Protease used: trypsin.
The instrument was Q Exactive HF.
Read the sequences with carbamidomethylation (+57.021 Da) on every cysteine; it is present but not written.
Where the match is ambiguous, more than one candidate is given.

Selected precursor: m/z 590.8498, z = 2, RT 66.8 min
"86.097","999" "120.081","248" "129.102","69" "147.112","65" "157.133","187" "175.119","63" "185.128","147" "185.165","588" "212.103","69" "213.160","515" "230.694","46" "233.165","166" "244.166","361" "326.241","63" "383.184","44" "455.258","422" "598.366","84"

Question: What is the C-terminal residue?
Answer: K, that is, lysine.

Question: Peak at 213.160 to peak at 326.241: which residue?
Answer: Between the peaks lies a gap of 113.081, matching leucine or isoleucine (L/I), for which the residue mass is 113.084.

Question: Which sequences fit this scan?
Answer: LVLAESIPNPK
How sure: 0.99
Lower-ranked matches: none found

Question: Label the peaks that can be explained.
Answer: 86.097 immonium L/I, 129.102 y1-H2O, 147.112 y1, 157.133 LA-CO internal, 185.128 LA internal, 185.165 a2, 212.103 PN internal, 213.160 b2, 244.166 y2, 326.241 b3, 455.258 y4

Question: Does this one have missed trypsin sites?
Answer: There are none.